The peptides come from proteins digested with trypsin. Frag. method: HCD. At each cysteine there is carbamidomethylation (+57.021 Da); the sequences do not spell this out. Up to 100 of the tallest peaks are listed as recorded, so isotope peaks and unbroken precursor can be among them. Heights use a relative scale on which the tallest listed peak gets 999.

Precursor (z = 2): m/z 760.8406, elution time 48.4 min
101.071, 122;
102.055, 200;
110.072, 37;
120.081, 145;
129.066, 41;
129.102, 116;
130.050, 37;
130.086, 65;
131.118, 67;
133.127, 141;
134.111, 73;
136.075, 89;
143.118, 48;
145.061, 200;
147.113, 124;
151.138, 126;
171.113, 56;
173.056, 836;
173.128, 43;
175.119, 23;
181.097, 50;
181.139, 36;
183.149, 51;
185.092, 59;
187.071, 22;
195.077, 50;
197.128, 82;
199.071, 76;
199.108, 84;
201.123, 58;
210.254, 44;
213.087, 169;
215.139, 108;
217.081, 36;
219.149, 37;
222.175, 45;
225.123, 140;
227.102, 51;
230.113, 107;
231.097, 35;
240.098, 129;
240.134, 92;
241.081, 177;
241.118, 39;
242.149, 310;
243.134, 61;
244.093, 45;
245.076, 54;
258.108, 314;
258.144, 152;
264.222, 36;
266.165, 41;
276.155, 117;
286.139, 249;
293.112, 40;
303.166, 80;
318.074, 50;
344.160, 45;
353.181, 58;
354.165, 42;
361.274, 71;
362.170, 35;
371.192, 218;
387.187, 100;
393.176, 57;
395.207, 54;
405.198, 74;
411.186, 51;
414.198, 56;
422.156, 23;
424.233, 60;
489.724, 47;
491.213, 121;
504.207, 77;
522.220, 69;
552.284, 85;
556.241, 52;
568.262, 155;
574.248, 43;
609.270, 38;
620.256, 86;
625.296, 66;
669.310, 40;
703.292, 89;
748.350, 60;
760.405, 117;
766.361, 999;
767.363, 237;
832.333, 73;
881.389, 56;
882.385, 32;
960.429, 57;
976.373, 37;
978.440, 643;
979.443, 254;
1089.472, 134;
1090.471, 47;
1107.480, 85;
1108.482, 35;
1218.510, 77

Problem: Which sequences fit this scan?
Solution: (+43.01)-EIQEPDPTYEEK (99%)

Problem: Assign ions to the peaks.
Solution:
* 147.113 = y1
* 276.155 = y2
* 405.198 = y3
* 568.262 = y4
* 669.310 = y5
* 766.361 = y6
* 881.389 = y7
* 978.440 = y8
* 489.724 = y8++
* 1107.480 = y9
* 173.056 = b1
* 286.139 = b2
* 414.198 = b3
* 129.102 = y1-H2O
* 130.086 = y1-NH3
* 387.187 = y3-H2O
* 748.350 = y6-H2O
* 960.429 = y8-H2O
* 1089.472 = y9-H2O
* 1218.510 = y10-NH3
* 609.270 = y10-H2O++
* 145.061 = a1
* 258.144 = a2
* 171.113 = int PT-CO
* 181.097 = int PT-H2O
* 185.092 = int PD-CO
* 199.108 = int PT
* 213.087 = int PD
* 227.102 = int EP
* 230.113 = int QE-CO
* 240.098 = int QE-H2O
* 242.149 = int IQ
* 258.108 = int QE
* 293.112 = int YE
* 344.160 = int PTY-H2O
* 353.181 = int IQE-H2O
* 362.170 = int PTY
* 371.192 = int IQE
* 411.186 = int PDPT
* 422.156 = int YEE
* 491.213 = int PTYE
* 574.248 = int PDPTY
* 620.256 = int PTYEE
* 703.292 = int PDPTYE
* 101.071 = Imm-Q
* 102.055 = Imm-E
* 136.075 = Imm-Y
* 767.363 = y6 isotope
* 882.385 = y7 isotope
* 979.443 = y8 isotope
* 1090.471 = y9-H2O isotope
* 1108.482 = y9 isotope

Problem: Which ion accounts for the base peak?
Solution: Identity of m/z 766.361: y6 - the last 6 residues (PTYEEK), charge 1+.

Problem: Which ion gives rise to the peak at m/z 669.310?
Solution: Peak at m/z 669.310, assigned y5: the last 5 residues (TYEEK), charge 1+.

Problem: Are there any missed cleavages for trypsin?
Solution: Missed cleavages: none.

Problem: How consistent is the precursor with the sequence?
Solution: The m/z should be 760.8412 in theory, so the error is -0.8 ppm.